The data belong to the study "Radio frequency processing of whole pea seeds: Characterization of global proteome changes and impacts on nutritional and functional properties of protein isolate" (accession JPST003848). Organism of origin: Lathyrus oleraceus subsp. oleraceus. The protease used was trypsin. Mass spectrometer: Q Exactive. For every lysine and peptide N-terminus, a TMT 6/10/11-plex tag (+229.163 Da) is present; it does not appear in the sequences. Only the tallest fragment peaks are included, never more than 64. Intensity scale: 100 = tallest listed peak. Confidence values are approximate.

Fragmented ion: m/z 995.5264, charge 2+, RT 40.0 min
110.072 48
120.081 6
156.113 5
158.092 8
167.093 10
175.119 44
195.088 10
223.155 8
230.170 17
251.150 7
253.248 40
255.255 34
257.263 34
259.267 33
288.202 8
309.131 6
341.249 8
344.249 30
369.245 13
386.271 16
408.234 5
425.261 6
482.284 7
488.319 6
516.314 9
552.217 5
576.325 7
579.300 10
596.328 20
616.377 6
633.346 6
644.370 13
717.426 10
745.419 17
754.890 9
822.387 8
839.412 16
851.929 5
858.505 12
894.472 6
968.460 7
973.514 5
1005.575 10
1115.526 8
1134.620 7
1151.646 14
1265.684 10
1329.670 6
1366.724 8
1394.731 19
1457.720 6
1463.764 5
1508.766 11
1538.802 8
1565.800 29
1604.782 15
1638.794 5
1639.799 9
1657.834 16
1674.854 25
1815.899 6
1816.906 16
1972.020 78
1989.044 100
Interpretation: RFQTLFENENGHIR
Certainty: 99%
Lower-ranked matches: -
Formula: C85[13C]4H137N26[15N]O25; Calculated mass: 1989.0383 Da; Precursor mass error: -0.1 ppm; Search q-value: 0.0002; Measured neutral mass: 1989.038 Da; Residues whose order the peaks leave open: T4-L5
Assigned peaks:
110.072: immonium H
175.119: y1+
1565.800: b11+
596.328: y5+
1394.731: b9+
745.419: b4-NH3+
230.170: whole tag
839.412: y7+
386.271: b1+
1604.782: y13+
1151.646: b7+
644.370: b3-NH3+
858.505: b5-NH3+
1508.766: b10+
1265.684: b8+
579.300: y5-NH3+
1005.575: b6-NH3+
195.088: GH internal
167.093: GH-CO internal
754.890: b10++
516.314: b2-NH3+
223.155: HI-CO internal
1366.724: a9+
158.092: y1-NH3+
288.202: y2+
1115.526: y9+
822.387: y7-NH3+
576.325: b7++
968.460: y8+
1134.620: b7-NH3+
482.284: y4+
251.150: HI internal
309.131: NGH internal
633.346: b8++
1457.720: y12+
120.081: immonium F
1329.670: y11+
425.261: y3+
408.234: y3-NH3+
851.929: b12++